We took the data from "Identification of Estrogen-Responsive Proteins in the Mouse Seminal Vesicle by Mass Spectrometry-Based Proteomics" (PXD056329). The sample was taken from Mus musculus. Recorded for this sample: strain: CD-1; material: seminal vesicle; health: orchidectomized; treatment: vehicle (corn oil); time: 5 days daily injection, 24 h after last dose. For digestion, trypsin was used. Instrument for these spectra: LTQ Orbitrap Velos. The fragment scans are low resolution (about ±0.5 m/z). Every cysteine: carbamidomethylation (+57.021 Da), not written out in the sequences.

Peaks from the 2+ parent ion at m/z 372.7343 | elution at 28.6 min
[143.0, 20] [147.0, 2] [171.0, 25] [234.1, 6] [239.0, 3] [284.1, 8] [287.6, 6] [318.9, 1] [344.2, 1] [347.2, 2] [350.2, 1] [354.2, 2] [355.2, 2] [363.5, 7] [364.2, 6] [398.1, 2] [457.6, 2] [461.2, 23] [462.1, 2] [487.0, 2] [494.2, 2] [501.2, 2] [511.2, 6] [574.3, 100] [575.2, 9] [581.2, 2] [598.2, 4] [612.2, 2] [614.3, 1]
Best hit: GLINLSK
Chance of being right: 99%
Calculated monoisotopic mass: 743.4541 Da
Error: -0.1 ppm
Explained intensity: 86%
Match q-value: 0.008
Protein: Decorin (Dcn, P28654)
Organism: Mus musculus
Neutral mass: 743.454 Da
Residues the ladder does not order: G1-L2
Fragment ions: 143.0: a2, 147.0: y1, 171.0: b2, 234.1: y2, 284.1: b3, 287.6: y5 2+, 347.2: y3, 398.1: b4, 461.2: y4, 462.1: y4 isotope, 511.2: b5, 574.3: y5, 575.2: y5 isotope, 598.2: b6